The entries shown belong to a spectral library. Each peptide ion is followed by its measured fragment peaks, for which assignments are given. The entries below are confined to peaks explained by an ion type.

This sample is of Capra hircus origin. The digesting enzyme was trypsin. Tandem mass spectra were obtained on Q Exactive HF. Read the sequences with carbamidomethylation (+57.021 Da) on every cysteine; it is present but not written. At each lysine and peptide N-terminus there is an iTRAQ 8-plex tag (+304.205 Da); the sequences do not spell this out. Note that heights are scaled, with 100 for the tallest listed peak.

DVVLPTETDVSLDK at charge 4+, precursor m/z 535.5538
102.0555: I = 19 imm E
305.2084: I = 15 cleaved tag
420.2357: I = 100 b1
451.3144: I = 64 y1
491.3110: I = 18 a2
519.3041: I = 98 b2
544.2227: I = 29 int PTETD
566.3406: I = 51 y2
590.3826: I = 14 a3
618.3730: I = 98 b3
679.4292: I = 8 y3
731.4587: I = 35 b4
766.4554: I = 13 y4
Probability correct: 99%

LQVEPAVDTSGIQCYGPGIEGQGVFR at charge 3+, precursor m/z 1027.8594
101.0712: I = 9 imm Q
127.0857: I = 6 int GP-CO
133.0430: I = 5 imm C(cam)
136.0753: I = 18 imm Y
141.1031: I = 7 int PA-CO
143.1178: I = 10 int AV-CO
155.0808: I = 14 int GP
169.0970: I = 10 int PA
171.1132: I = 9 int AV
175.1190: I = 24 y1
212.1042: I = 8 int GPG
217.0829: I = 7 int DT
268.1661: I = 10 int PAV
289.0967: I = 8 int QC
305.1615: I = 8 y2-NH3
322.1879: I = 20 y2
361.1375: I = 6 int DTSG
383.1921: I = 25 int PAVD
390.2967: I = 5 a1
418.2928: I = 39 b1
478.2766: I = 17 y4
518.3555: I = 7 a2
530.2833: I = 8 y10^2
546.3511: I = 56 b2
606.3426: I = 5 y5
617.4249: I = 8 a3
645.4215: I = 35 b3
663.3568: I = 40 y6
746.4669: I = 6 a4
774.4637: I = 100 b4
792.3978: I = 36 y7
871.5194: I = 6 b5
905.4872: I = 10 y8
942.5525: I = 36 b6
962.4943: I = 13 y9
1041.6201: I = 23 b7
1059.5590: I = 37 y10
1099.5568: I = 6 y11-NH3
1116.5808: I = 52 y11
1156.6508: I = 14 b8
1279.6345: I = 20 y12
1401.7461: I = 15 b11
1439.6848: I = 19 y13
1550.7190: I = 6 y14-NH3
1567.7375: I = 5 y14
1568.7356: I = 7 y14 isotope
Probability correct: 99%

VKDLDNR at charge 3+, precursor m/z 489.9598
112.0867: I = 12 imm R-NH3
158.0924: I = 6 y1-NH3
175.1188: I = 25 y1
272.1353: I = 28 y2-NH3
289.1620: I = 100 y2
305.2100: I = 14 cleaved tag
404.1865: I = 3 y3
404.2779: I = 22 b1
418.7926: I = 4 b2^2
476.3027: I = 21 b3^2
517.2720: I = 19 y4
590.3640: I = 8 b5^2
632.2920: I = 9 y5
647.3975: I = 7 b6^2
776.4410: I = 3 int KDLD
Probability correct: 99%